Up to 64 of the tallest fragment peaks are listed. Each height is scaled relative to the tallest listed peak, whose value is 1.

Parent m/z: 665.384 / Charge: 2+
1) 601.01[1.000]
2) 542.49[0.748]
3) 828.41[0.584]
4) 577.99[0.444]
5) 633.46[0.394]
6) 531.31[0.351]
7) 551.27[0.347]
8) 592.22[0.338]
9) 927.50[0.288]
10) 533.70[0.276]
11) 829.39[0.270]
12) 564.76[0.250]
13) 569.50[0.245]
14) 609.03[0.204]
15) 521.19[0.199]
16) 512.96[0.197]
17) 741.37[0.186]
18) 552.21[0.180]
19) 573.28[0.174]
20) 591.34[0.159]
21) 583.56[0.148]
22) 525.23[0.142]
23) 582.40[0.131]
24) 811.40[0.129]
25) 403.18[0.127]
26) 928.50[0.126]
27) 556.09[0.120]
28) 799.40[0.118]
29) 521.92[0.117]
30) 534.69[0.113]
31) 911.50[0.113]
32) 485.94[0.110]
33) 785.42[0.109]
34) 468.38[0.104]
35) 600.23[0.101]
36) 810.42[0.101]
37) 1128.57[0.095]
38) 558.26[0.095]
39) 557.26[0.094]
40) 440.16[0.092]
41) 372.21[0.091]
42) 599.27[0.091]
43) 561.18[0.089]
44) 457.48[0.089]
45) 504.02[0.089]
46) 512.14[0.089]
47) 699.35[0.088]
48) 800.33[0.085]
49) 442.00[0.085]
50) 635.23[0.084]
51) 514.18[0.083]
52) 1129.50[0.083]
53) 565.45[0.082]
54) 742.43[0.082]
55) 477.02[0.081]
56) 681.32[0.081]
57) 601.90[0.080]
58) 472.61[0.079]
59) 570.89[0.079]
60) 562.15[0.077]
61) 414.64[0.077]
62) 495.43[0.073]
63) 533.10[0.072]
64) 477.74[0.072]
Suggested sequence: IASNVSARKRVE - almost certain
Modifications: none
Elemental formula: C55H100N20O18
Calculated mass: 1328.7524 Da
Explained intensity: 27%
Backbone bonds with an ion: 7 of 11
Protein match: Large ribosomal subunit protein eL32B (rpl3201, O42935)
Residues: 93-104
Order taken from the database: S3-N4, V5-R8
What each peak is:
* 403.18 = y3
* 472.61 = y8^2
* 531.31 = y4
* 542.49 = b10^2
* 573.28 = y10^2
* 592.22 = b11^2
* 609.03 = y11^2
* 741.37 = y6-NH3
* 742.43 = y6-NH3 13C
* 799.40 = b8
* 927.50 = b9
* 928.50 = b9 13C
* 1128.57 = y10-NH3
* 1129.50 = y10-NH3 13C

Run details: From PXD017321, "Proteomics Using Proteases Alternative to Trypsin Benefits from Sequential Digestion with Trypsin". The sample was prepared from Schizosaccharomyces pombe OY26. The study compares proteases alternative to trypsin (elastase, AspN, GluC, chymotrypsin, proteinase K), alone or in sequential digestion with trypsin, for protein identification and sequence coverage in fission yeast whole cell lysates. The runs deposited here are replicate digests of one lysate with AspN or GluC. Recorded for this sample: strain: oy26; material: whole cell lysate; extract: in-gel digest with GluC. Proteins were digested with Glu-C. Note that the data were acquired on LTQ Orbitrap Elite with CID fragmentation. Fragment tolerance: 0.5 m/z.